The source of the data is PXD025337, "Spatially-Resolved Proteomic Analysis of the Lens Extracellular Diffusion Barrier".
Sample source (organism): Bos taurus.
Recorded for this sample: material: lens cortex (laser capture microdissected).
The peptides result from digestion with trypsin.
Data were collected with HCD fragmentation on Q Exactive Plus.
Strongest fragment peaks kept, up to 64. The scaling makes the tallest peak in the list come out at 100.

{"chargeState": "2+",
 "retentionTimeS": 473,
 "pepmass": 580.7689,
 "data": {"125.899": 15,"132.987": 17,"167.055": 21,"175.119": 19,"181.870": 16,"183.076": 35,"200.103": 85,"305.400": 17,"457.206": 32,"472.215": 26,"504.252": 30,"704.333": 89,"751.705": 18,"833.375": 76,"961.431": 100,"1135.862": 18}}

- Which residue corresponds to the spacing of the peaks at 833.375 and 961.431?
  The gap equals 128.056 and corresponds to glutamine (Q), which has a residue mass of 128.059.

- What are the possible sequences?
  AQQEAENSQR
Estimated confidence: very strong, 99%

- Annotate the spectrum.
  961.431: y8
704.333: y6
200.103: b2
833.375: y7
183.076: b2-NH3
457.206: b4
504.252: y4
472.215: y8-H2O++
175.119: y1

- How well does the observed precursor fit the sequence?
  The theoretical m/z is 580.7682, which gives an error of +1.3 ppm.